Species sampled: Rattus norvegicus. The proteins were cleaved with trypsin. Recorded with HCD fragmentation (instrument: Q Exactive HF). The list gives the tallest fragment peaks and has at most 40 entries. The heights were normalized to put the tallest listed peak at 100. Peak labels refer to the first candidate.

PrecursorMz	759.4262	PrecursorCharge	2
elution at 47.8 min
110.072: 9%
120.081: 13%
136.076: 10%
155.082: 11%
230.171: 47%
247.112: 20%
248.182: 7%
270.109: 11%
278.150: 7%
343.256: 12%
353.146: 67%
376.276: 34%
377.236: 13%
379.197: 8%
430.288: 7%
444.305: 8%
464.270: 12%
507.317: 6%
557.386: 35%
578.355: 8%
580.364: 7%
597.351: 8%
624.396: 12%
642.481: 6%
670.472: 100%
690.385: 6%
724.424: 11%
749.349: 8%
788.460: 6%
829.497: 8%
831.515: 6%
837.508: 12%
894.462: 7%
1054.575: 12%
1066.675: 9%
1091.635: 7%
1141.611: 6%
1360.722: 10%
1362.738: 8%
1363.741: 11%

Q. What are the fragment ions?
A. y1 376.28 | y3 624.40 | y7 1054.58 | y8 1141.61 | b1 377.24 | b2 464.27 | b6 894.46 | b4-H2O 690.39 | immonium F 120.08 | tag ion 230.17

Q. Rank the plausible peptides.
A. (+229.16)-FSPFADTFK(+229.16), 99%

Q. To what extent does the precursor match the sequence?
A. Calc. m/z 759.4239, error +3.1 ppm.